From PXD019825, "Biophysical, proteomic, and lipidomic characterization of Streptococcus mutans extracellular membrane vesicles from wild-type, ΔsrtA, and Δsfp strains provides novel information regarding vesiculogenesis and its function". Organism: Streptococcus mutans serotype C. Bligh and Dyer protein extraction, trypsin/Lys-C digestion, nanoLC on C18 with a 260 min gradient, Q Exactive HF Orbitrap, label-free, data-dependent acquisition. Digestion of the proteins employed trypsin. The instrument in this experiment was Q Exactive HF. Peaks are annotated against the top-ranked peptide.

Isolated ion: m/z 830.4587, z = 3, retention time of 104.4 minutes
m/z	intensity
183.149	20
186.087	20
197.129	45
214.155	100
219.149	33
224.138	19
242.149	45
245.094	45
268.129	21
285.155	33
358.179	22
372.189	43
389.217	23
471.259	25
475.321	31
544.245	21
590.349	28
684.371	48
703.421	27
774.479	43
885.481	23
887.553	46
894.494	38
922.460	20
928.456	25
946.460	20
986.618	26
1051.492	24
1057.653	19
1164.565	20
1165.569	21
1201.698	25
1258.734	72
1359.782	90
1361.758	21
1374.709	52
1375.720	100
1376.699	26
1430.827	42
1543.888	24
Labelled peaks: 475.32 y4, 590.35 y5, 774.48 y7, 887.55 y8, 986.62 y9, 1057.65 y10, 1201.70 y12, 1258.73 y13, 1359.78 y14, 1430.83 y15, 1543.89 y16, 894.49 y18++, 242.15 b2, 389.22 b3, 946.46 b8, 885.48 y18-H2O++, 224.14 b2-H2O, 372.19 b3-NH3, 471.26 b4-NH3, 684.37 b6-H2O, 928.46 b8-H2O, 214.16 a2, 245.09 PM(+15.99) internal, 358.18 PM(+15.99)L internal
Interpretation: QIFVVDPM(+15.99)LATGGSAVLAIDSLKK (confidence 99%)
Calculated mass: 2488.3611 Da
Matched intensity: 65%
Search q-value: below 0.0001
Species: Streptococcus mutans
Order not shown by the fragments: Q1-I2, V4-D6, P7-M8, G13-S14, A18-I19, S21-K24